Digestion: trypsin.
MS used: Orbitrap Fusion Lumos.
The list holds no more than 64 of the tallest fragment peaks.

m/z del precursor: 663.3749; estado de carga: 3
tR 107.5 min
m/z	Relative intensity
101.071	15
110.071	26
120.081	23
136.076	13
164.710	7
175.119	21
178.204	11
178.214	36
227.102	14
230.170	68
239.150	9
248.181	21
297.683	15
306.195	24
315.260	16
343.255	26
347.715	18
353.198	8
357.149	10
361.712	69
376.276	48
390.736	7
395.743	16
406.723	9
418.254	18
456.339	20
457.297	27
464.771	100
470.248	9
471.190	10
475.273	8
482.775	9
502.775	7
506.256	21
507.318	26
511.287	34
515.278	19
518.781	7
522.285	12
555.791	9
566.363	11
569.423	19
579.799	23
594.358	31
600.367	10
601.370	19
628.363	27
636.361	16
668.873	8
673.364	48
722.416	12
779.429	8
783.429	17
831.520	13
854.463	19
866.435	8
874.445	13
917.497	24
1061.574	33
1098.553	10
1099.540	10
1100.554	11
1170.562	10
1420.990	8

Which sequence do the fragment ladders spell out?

The precursor ion at m/z 663.3749 carries charge 3+, so its neutral mass is 1987.103 Da.

Reading the y ions from the C-terminus, with water plus a proton (19.018) as the start:
y1 376.276: +357.258 = K(+229.16)
y2 507.318: +131.042 = M
y3 636.361: +129.043 = possibly E
y4 783.429: +147.068 = F
y5 854.463: +71.034 = A
Delta mass, final y ion to intact peptide (MH+): 1133.65 = a gap that this step does not resolve

Take a proton (1.007) as the start and read the b series from the N-terminus:
b1 343.255: +342.248 = L/I with the terminal +229.16
b2 457.297: +114.042 = N
b3 594.358: +137.061 = H
b4 722.416: +128.058 = Q

b 722.416 plus y 854.463 differs from the neutral mass plus two protons by 412.24 = a gap that this step does not resolve

Reading, N- to C-terminus: (tmt)-LNHQ(412.24 Da)AF(129.043 Da)MK(tmt) (unresolved stretches are given as masses). Read L as L or I.

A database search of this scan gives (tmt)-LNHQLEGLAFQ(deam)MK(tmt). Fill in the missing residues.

LEGL accounts for the 412.24 gap (calc. 412.232).
Q(deam) accounts for the 129.043 gap (calc. 129.043).
The whole peptide comes to 1987.097 Da, against 1987.103 measured.

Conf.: almost certain
Peaks accounted for: 101.07 (imm Q), 110.07 (imm H), 120.08 (imm F), 230.17 (whole tag), 297.68 (b3^2), 315.26 (a1), 343.26 (b1), 353.20 (b4-17^2), 361.71 (b4^2), 376.28 (y1), 418.25 (b5^2), 457.30 (b2), 482.78 (b6^2), 502.78 (b7-17^2), 507.32 (y2), 511.29 (b7^2), 566.36 (a3), 594.36 (b3), 636.36 (y3), 722.42 (b4), 783.43 (y4), 854.46 (y5)